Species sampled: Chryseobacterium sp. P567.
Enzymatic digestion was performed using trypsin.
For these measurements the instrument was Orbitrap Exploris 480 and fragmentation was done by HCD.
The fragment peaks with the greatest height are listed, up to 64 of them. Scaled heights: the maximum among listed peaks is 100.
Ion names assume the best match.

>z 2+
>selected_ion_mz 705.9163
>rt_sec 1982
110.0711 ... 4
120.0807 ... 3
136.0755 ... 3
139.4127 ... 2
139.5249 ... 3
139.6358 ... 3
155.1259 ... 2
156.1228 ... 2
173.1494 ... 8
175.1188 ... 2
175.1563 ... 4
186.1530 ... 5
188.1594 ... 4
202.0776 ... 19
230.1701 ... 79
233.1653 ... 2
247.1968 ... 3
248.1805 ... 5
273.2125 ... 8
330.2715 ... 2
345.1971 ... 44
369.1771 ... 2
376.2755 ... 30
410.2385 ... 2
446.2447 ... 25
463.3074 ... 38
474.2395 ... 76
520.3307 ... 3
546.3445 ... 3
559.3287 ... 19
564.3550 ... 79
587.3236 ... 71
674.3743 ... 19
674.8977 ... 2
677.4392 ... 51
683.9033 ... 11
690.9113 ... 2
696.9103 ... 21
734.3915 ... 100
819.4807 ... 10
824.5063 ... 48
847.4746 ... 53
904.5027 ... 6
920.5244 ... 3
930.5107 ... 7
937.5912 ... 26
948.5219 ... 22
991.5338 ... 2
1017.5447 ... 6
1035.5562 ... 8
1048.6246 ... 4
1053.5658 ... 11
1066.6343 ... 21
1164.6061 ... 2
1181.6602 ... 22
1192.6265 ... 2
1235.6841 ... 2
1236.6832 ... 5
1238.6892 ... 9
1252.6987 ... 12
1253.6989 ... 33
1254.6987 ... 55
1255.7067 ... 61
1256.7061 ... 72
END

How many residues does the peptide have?
A total of 8 residues.

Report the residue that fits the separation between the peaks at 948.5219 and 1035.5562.
Gap 87.0343: serine (S), residue mass 87.0320.

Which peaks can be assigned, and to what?
376.2755 = y1 +K(+229.16); 463.3074 = y2 +S; 564.3550 = y3 +T; 677.4392 = y4 +I; 824.5063 = y5 +F; 937.5912 = y6 +L; 1066.6343 = y7 +E; 345.1971 = b1 +(+229.16)-D; 474.2395 = b2 +E; 587.3236 = b3 +L; 734.3915 = b4 +F; 847.4746 = b5 +I; 948.5219 = b6 +T; 1035.5562 = b7 +S; 546.3445 = y3-18; 1048.6246 = y7-18; 930.5107 = b6-18; 1017.5447 = b7-18; 446.2447 = a2; 559.3287 = a3; 819.4807 = a5; 920.5244 = a6; 696.9103 = parent-18(2+); 120.0807 = imm(F); 230.1701 = tag ion

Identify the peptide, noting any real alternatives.
(+229.16)-DELFITSK(+229.16) 99%

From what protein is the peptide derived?
Glyoxal reductase (AOB46_16060, A0A0N0ZTD5, Chryseobacterium indologenes), residues 75 to 82 (other genes whose proteins hold it: 1).